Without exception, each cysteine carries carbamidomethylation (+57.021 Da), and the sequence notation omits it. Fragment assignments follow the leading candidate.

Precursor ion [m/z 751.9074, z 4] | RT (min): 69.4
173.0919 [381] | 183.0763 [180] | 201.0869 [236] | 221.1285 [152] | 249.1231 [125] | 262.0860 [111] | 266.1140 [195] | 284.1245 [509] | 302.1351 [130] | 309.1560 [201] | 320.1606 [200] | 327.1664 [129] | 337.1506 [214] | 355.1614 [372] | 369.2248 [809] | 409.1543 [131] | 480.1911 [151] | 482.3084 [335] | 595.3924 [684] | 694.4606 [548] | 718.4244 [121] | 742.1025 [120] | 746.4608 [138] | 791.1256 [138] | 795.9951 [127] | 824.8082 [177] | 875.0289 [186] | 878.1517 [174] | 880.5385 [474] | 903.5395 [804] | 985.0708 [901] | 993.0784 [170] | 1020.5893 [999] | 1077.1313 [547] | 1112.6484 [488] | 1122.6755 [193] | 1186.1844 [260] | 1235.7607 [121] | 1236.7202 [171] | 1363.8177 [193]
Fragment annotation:
ion	m/z
y18(2+)	1020.5893
y17(2+)	985.0708
y3	369.2248
y16(2+)	903.5395
y5	595.3924
y6	694.4606
y19(2+)	1077.1313
b3-18	284.1245
y20(2+)	1112.6484
y7	880.5385
a2	173.0919
b4-18	355.1614
y4	482.3084
y21(2+)	1186.1844
b2	201.0869
int TFA	320.1606
y9	1122.6755
y11	1363.8177
y15(2+)	875.0289
b2-18	183.0763
y22(3+)	824.8082
y23(3+)	878.1517
int TF-28	221.1285
int ACTF	480.1911
y21(3+)	791.1256
y12(2+)	746.4608
int CTF	409.1543
b3	302.1351
y13(2+)	795.9951
int TF	249.1231
y19(3+)	718.4244
y10	1235.7607
y20(3+)	742.1025
int CT	262.0860
Candidates, best first: {"EATACTFALAYGSAVKQINKWVLLPPR": 0.99}
Modifications: only the fixed ones
Monoisotopic mass: 3003.6004 Da
Explained intensity: 91%
Measured neutral mass: 3003.600 Da
Residues the ladder does not order: E1-A2, S13-A14, N19-K20, P25-R27

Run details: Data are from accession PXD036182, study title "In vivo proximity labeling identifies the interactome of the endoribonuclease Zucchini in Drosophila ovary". Species sampled: Drosophila melanogaster. Conditions of this sample: material: ovary; genotype: transgenic Zucchini-TurboID; treatment: bait: Zucchini-TurboID; extract: streptavidin-enriched biotinylated peptides. Protease used: trypsin. These are HCD spectra acquired on Orbitrap Eclipse.